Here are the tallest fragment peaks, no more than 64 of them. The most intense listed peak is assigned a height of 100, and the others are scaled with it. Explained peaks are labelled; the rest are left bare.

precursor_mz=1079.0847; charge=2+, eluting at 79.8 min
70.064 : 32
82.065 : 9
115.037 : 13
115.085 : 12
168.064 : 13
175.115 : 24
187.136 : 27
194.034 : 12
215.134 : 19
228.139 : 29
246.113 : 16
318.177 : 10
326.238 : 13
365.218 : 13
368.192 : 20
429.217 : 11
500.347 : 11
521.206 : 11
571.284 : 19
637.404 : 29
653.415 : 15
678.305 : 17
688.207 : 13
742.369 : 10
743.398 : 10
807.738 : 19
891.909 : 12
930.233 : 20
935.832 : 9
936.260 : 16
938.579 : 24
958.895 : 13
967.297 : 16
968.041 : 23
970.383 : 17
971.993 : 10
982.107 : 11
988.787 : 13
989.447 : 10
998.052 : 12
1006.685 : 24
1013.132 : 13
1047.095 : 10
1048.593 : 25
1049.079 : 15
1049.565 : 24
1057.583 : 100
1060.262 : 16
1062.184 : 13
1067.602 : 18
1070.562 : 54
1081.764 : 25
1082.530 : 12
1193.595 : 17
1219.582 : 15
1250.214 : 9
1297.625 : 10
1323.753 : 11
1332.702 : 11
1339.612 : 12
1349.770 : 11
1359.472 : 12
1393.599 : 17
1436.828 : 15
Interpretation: no peptide assigned
Neutral mass: 2156.155 Da

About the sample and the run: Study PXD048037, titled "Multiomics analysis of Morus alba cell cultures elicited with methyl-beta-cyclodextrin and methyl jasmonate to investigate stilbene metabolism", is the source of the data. Organism: Morus alba. Conditions of this sample: material: suspension culture cells; extract: total protein, phenol extraction, tryptic digest. For digestion, trypsin was used. Spectra from 6550 iFunnel Q-TOF LC/MS, fragmentation method CID.